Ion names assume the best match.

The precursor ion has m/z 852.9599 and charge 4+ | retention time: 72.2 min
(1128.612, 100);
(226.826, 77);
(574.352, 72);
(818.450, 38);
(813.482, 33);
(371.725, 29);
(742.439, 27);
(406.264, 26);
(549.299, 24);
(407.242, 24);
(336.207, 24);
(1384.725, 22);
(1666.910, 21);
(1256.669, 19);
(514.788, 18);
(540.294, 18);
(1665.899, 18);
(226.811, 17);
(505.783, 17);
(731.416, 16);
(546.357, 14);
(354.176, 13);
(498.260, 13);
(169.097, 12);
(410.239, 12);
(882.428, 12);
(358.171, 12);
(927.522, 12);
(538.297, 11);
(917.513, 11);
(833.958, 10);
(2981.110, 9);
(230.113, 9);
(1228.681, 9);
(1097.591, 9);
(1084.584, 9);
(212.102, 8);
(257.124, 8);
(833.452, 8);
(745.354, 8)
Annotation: [(169.097, "int(PA)"), (212.102, "int(PN)"), (230.113, "int(TQ)"), (257.124, "int(QQ)"), (354.176, "int(QQP)"), (358.171, "int(TQQ)"), (406.264, "b1"), (410.239, "int(QPAI)"), (538.297, "int(PAIQQ)"), (546.357, "a3"), (574.352, "b3"), (731.416, "y6"), (742.439, "b5"), (813.482, "b6"), (818.450, "y7"), (833.452, "y15(2+)"), (833.958, "y15(2+) 13C"), (917.513, "y8"), (927.522, "b7"), (1097.591, "b9-18"), (1128.612, "y10"), (1228.681, "b10"), (1256.669, "y11"), (1384.725, "y12"), (1665.899, "y15"), (1666.910, "y15 13C")]
Putative IDs:
* (tmtpro)-TPAPAANTSISATQQPAIQQPNVSGTVWIR [probable, 90%]
Mods: a TMTpro tag on the N-terminus
Molecular formula: C143[13C]7H243N41[15N]2O47
Backbone bonds with an ion: 13 of 29
Residues whose order the peaks leave open: P2-A3, P4-A5, T8-I10, S11-Q15, P16-I18, P21-N22, G25-R30

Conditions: Protease: trypsin. Mass spectrometer: Orbitrap Fusion Lumos.